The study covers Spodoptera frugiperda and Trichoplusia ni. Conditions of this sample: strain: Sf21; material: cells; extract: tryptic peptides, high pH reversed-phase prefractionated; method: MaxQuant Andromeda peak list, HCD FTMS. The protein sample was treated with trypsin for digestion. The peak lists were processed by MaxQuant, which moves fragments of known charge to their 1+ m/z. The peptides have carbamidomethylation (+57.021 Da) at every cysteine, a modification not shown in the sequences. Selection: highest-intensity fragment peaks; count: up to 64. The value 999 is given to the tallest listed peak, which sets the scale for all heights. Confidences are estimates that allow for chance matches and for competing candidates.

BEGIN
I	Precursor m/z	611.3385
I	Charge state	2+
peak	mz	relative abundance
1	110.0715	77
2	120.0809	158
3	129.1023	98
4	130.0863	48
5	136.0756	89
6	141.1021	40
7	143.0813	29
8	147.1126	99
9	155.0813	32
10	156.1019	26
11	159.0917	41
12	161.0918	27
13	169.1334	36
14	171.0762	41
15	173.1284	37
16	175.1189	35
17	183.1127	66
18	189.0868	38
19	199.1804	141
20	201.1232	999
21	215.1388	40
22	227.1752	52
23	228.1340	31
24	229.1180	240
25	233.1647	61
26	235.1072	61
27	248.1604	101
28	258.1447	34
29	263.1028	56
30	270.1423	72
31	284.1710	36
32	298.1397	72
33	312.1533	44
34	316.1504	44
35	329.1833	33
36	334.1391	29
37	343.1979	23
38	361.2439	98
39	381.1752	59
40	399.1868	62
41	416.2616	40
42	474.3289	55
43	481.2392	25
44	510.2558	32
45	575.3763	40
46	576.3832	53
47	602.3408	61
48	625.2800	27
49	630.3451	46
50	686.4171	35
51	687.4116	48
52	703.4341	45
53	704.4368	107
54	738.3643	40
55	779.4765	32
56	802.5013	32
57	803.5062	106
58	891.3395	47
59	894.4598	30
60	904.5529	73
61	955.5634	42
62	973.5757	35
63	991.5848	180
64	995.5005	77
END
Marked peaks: 147.1126 [y_1]; 510.2558 [y_4]; 625.2800 [y_5]; 738.3643 [y_6]; 894.4598 [y_8]; 995.5005 [y_9]; 227.1752 [b_2]; 129.1023 [y_1-H2O]; 130.0863 [y_1-NH3]; 258.1447 [y_2-H2O]; 199.1804 [a_2]; 602.3408 [p-H2O 2+]; 120.0809 [immonium F]
Assignment: LLTGVLDSFEK, 0.90
Elemental formula: C56H92N12O18; Precursor error: -2.3 ppm; Matched intensity: 19%; Bond coverage: 6 of 10; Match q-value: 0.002; Neutral mass: 1220.662 Da; Cleavage: one end was not made by the enzyme; Order not shown by the fragments: G4-V5, S8-E10